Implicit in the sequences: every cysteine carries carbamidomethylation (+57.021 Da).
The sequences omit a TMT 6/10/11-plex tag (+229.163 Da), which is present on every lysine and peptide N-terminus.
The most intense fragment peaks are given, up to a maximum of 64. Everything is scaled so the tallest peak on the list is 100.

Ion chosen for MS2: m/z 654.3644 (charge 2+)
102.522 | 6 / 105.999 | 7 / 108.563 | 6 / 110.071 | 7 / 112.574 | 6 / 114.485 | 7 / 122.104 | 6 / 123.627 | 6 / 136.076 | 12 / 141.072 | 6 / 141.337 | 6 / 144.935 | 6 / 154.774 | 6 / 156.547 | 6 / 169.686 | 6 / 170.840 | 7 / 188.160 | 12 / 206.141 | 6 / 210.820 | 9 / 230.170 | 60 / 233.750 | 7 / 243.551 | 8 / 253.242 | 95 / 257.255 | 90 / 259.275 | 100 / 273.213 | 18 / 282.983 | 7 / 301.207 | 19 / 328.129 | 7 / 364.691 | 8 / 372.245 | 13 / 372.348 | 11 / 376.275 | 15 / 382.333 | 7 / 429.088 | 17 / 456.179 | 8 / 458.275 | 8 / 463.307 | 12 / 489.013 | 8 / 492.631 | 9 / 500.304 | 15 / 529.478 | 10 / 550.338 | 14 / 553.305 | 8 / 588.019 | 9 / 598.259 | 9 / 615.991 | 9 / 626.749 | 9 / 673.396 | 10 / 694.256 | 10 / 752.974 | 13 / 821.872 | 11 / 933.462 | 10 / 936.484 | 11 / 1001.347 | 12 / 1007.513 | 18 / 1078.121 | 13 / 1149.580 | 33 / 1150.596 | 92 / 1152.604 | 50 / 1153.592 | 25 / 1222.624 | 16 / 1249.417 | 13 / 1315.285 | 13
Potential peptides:
  AAQEESSK	highly likely
Elemental formula: C49[13C]8H96N12[15N]2O20; Calculated mass: 1306.7134 Da; Matched intensity: 18%; Protein match: Zinc finger protein DZIP1 (MGAL_10B065445, A0A8B6BPY5); Location: 124-131; Taxon: Mytilus galloprovincialis; Residues whose order the peaks leave open: none
Peak annotations:
230.17 → whole tag
273.21 → a1
301.21 → b1
372.25 → b2
376.28 → y1
463.31 → y2
500.30 → b3
550.34 → y3
936.48 → y6
1007.51 → y7

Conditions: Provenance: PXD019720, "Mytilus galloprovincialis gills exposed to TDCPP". Species sampled: Mytilus galloprovincialis. Conditions of this sample: run type: fraction series; material: gills; mixed conditions: control, solvent control (acetone) and TDCPP 10 µg/L at 7 and 28 days; extract: high pH reversed-phase peptide fraction; fraction: fraction 1. Cleaved with trypsin. Run on LTQ Orbitrap Elite.